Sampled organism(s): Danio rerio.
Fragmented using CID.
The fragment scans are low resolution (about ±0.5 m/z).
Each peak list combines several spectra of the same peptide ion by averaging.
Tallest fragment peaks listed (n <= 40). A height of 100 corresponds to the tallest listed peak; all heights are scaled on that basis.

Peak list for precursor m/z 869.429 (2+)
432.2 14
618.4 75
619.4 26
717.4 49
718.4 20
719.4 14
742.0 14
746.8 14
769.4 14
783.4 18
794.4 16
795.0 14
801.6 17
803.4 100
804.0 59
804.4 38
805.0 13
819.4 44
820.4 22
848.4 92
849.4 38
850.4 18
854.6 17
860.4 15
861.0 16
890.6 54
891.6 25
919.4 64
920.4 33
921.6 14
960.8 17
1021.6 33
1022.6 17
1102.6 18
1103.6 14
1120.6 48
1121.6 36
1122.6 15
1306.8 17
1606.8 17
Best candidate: YTSSGPLLAMVWEGLN
Confidence in the match: probable
Mods: none; Elemental formula: C79H120N18O24S; Calculated monoisotopic mass: 1736.8444 Da; Bonds covered: 5 of 15
Ions assigned:
432.2 14 y4
618.4 75 y5
619.4 26 y5+i
717.4 49 y6
718.4 20 y6+i
719.4 14 none
742.0 14 none
746.8 14 none
769.4 14 none
783.4 18 none
794.4 16 none
795.0 14 none
801.6 17 b8-H2O
803.4 100 none
804.0 59 none
804.4 38 none
805.0 13 none
819.4 44 b8
820.4 22 b8+i
848.4 92 y7
849.4 38 y7+i
850.4 18 none
854.6 17 none
860.4 15 precursor-H2O(2+)
861.0 16 none
890.6 54 b9
891.6 25 b9+i
919.4 64 y8
920.4 33 y8+i
921.6 14 none
960.8 17 none
1021.6 33 b10
1022.6 17 b10+i
1102.6 18 b11-H2O
1103.6 14 b11-H2O+i
1120.6 48 b11
1121.6 36 b11+i
1122.6 15 none
1306.8 17 b12
1606.8 17 none